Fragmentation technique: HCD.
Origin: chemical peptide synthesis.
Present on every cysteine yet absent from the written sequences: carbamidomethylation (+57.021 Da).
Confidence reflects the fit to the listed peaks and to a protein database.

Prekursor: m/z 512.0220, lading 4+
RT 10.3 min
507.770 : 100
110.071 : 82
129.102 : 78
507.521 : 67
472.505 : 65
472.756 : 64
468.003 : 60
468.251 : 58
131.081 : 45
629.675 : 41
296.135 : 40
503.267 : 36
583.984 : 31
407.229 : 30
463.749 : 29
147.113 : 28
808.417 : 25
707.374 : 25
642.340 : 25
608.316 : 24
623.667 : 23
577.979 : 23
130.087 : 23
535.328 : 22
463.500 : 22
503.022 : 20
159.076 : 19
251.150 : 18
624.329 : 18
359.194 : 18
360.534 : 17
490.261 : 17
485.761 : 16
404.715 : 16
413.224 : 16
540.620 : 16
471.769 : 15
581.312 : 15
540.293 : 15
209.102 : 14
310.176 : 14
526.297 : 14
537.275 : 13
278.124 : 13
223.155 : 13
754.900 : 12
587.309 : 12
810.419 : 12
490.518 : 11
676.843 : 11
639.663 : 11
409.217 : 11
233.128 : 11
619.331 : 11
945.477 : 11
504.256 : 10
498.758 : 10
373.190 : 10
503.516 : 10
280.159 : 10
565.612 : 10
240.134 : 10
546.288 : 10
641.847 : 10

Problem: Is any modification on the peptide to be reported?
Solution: The answer is no.

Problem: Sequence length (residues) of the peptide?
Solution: Residue count: 18.

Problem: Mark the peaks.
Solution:
m/z 110.071: imm. H
m/z 129.102: y1-H2O
m/z 130.087: y1-NH3
m/z 131.081: a2
m/z 147.113: y1
m/z 159.076: b2
m/z 209.102: internal AH
m/z 223.155: internal HL-CO
m/z 251.150: internal HL
m/z 278.124: b3-H2O
m/z 296.135: b3
m/z 310.176: y2
m/z 373.190: b7^2
m/z 404.715: y7^2
m/z 407.229: y3
m/z 409.217: b4
m/z 413.224: b11^3
m/z 472.505: y16^4
m/z 472.756: y16^4 isotope
m/z 490.261: y17^4
m/z 504.256: b14^3
m/z 507.521: precursor-H2O^4
m/z 507.770: precursor-NH3^4
m/z 535.328: y4
m/z 537.275: b5
m/z 546.288: y14^3
m/z 583.984: y15^3
m/z 608.316: b6
m/z 619.331: b11^2
m/z 629.675: y16^3
m/z 641.847: y11-H2O^2
m/z 642.340: y11-NH3^2
m/z 707.374: y6
m/z 754.900: y13^2
m/z 808.417: y7
m/z 810.419: y14-NH3^2
m/z 945.477: y8

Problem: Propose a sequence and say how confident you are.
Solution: SAHLQAHQKVHTGDKPYK
Confidence in the match: 99%